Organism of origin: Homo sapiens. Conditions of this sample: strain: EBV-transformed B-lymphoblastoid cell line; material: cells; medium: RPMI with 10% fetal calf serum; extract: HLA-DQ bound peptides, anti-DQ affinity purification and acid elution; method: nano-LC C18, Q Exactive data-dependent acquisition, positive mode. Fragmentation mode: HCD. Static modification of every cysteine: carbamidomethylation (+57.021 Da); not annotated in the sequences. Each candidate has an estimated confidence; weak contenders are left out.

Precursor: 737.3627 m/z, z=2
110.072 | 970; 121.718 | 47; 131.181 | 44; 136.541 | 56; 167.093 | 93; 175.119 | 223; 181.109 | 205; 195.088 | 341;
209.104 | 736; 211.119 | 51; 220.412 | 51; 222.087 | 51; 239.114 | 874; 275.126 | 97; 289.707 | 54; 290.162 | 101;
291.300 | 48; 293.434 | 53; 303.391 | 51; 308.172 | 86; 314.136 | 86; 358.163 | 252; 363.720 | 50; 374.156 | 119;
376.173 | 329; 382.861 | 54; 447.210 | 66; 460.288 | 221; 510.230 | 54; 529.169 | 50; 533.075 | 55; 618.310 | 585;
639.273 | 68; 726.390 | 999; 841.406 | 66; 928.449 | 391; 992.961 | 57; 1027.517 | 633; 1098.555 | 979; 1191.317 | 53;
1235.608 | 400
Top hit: THHAVSDHEATLR, 99%
Modified residues: none
Share of listed intensity explained: 83%
Cleavages seen: 7 of 12
Assigned peaks:
y6	726.390
y10	1098.555
imm. H	110.072
b2	239.114
int(HA)	209.104
y9	1027.517
y11^2	618.310
y11	1235.608
y8	928.449
b3	376.173
b3-H2O	358.163
y1	175.119
y4	460.288
int(HA-CO)	181.109
int(HH)	275.126
int(HAV)	308.172
b4	447.210
a2	211.119